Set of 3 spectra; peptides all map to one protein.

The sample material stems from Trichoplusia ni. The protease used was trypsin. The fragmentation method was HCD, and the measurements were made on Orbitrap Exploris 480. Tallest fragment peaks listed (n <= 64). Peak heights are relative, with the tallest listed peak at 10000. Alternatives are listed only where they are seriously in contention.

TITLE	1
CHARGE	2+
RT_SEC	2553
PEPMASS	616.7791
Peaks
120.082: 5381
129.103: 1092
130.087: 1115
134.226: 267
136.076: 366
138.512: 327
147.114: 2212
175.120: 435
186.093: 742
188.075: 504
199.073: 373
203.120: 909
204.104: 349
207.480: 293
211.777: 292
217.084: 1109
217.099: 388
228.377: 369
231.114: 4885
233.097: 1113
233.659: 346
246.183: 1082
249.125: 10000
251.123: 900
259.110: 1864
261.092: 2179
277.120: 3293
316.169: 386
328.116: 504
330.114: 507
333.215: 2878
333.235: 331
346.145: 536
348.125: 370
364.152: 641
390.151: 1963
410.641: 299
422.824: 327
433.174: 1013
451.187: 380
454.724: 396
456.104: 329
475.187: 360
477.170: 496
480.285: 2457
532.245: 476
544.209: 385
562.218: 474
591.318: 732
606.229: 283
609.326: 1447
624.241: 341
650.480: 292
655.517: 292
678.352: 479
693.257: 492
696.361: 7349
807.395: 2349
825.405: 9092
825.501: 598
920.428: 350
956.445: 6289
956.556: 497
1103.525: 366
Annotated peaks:
- 147.114: y1
- 246.183: y2
- 333.215: y3
- 480.285: y4
- 609.326: y5
- 696.361: y6
- 825.405: y7
- 956.445: y8
- 1103.525: y9
- 277.120: b2
- 624.241: b5
- 129.103: y1-H2O
- 130.087: y1-NH3
- 591.318: y5-H2O
- 678.352: y6-H2O
- 807.395: y7-H2O
- 259.110: b2-H2O
- 390.151: b3-H2O
- 606.229: b5-H2O
- 249.125: a2
- 199.073: int. ES-H2O
- 217.084: int. ES
- 233.097: int. ME-CO
- 261.092: int. ME
- 330.114: int. MES-H2O
- 348.125: int. MES
- 364.152: int. SEF
- 451.187: int. SEFS
- 477.170: int. MESE
- 120.082: imm(F)
Call: EFMESEFSVK, probability 99%

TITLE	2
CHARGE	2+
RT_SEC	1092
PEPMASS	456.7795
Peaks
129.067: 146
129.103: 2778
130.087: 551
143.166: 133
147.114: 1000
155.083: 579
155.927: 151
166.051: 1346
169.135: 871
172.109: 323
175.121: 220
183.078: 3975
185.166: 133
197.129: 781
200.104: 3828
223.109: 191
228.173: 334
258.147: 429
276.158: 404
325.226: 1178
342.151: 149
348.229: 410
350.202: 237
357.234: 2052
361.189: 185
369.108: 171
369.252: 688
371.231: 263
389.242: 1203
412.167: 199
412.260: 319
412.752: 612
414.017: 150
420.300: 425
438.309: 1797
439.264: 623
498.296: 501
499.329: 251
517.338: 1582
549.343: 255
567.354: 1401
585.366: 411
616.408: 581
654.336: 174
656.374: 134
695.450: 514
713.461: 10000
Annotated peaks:
- 147.114: y1
- 276.158: y2
- 389.242: y3
- 517.338: y4
- 616.408: y5
- 713.461: y6
- 357.234: y6(2+)
- 200.104: b2
- 129.103: y1-H2O
- 130.087: y1-NH3
- 258.147: y2-H2O
- 371.231: y3-H2O
- 499.329: y4-H2O
- 695.450: y6-H2O
- 348.229: y6-H2O(2+)
- 412.260: y7-H2O(2+)
- 412.752: y7-NH3(2+)
- 183.078: b2-NH3
- 172.109: a2
- 169.135: int. PV-CO
- 197.129: int. PV
- 228.173: int. VK
- 325.226: int. PVK
- 438.309: int. PVKL
- 567.354: int. PVKLE
Call: AQPVKLEK, probability 99%

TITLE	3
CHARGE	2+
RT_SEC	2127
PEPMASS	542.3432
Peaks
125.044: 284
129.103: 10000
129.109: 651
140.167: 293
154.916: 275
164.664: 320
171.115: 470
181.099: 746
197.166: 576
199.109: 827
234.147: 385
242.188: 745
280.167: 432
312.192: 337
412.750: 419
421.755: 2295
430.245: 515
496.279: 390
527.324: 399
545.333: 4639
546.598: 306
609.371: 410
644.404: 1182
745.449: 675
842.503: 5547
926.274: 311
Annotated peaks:
- 234.147: y2
- 545.333: y5
- 644.404: y6
- 745.449: y7
- 842.503: y8
- 421.755: y8(2+)
- 242.188: b2
- 129.103: y1-H2O
- 527.324: y5-H2O
- 412.750: y8-H2O(2+)
- 171.115: int. PT-CO
- 181.099: int. PT-H2O
- 199.109: int. PT
- 312.192: int. LPT
- 496.279: int. PTVPT
Call: KLPTVPTLSK, probability 99%

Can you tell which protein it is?
Uncharacterized protein LOC113494730 (LOC113494730, A0A7E5VL01).

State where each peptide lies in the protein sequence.
AQPVKLEK (408-415), KLPTVPTLSK (416-425), EFMESEFSVK (430-439).

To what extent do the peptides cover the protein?
They account for 28 of the protein's 582 residues (5%).